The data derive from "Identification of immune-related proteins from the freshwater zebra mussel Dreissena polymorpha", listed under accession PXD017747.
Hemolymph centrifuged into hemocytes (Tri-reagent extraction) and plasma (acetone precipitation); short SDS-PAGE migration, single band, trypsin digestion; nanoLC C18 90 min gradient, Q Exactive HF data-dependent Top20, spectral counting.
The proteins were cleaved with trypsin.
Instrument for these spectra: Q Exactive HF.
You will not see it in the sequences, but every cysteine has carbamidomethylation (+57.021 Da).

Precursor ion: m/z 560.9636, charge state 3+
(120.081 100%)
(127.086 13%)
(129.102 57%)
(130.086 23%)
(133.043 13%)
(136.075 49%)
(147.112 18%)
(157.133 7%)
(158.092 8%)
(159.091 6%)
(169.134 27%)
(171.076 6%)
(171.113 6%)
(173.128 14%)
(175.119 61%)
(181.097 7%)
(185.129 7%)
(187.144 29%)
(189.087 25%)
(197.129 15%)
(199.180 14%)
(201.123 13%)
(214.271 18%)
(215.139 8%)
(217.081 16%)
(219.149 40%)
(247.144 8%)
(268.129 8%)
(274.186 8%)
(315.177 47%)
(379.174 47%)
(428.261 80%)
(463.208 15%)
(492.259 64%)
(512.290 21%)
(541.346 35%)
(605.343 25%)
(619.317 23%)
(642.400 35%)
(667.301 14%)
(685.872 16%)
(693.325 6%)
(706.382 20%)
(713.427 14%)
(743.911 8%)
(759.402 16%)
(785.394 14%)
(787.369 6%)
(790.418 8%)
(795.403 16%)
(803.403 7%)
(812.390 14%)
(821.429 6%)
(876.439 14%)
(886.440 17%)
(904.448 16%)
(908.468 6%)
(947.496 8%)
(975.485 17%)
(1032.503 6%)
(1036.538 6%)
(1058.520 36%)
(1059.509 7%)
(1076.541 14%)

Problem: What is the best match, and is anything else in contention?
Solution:
#1 VFTRDPSTATLLGM[Oxidation]R (99%)

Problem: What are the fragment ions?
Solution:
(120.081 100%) imm. F
(127.086 13%) ?
(129.102 57%) ?
(130.086 23%) ?
(133.043 13%) ?
(136.075 49%) ?
(147.112 18%) ?
(157.133 7%) ?
(158.092 8%) y1-NH3
(159.091 6%) ?
(169.134 27%) ?
(171.076 6%) ?
(171.113 6%) ?
(173.128 14%) ?
(175.119 61%) y1
(181.097 7%) ?
(185.129 7%) ?
(187.144 29%) ?
(189.087 25%) ?
(197.129 15%) ?
(199.180 14%) ?
(201.123 13%) ?
(214.271 18%) ?
(215.139 8%) ?
(217.081 16%) ?
(219.149 40%) a2
(247.144 8%) b2
(268.129 8%) ?
(274.186 8%) ?
(315.177 47%) y3-CH4SO
(379.174 47%) y3
(428.261 80%) y4-CH4SO
(463.208 15%) ?
(492.259 64%) y4
(512.290 21%) ?
(541.346 35%) y5-CH4SO
(605.343 25%) y5
(619.317 23%) b5
(642.400 35%) ?
(667.301 14%) ?
(685.872 16%) ?
(693.325 6%) ?
(706.382 20%) y6
(713.427 14%) y7-CH4SO
(743.911 8%) ?
(759.402 16%) ?
(785.394 14%) b7-H2O
(787.369 6%) ?
(790.418 8%) ?
(795.403 16%) ?
(803.403 7%) b7
(812.390 14%) ?
(821.429 6%) ?
(876.439 14%) ?
(886.440 17%) b8-H2O
(904.448 16%) b8
(908.468 6%) ?
(947.496 8%) y9-H2O
(975.485 17%) b9
(1032.503 6%) ?
(1036.538 6%) ?
(1058.520 36%) b10-H2O
(1059.509 7%) b10-NH3
(1076.541 14%) b10

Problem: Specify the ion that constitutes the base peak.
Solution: m/z 120.081 is labelled imm. F, which refers to the immonium ion of phenylalanine.

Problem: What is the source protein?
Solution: ATP-dependent 6-phosphofructokinase (DPMN_022614, A0A9D4NMT4), residues 736 to 750.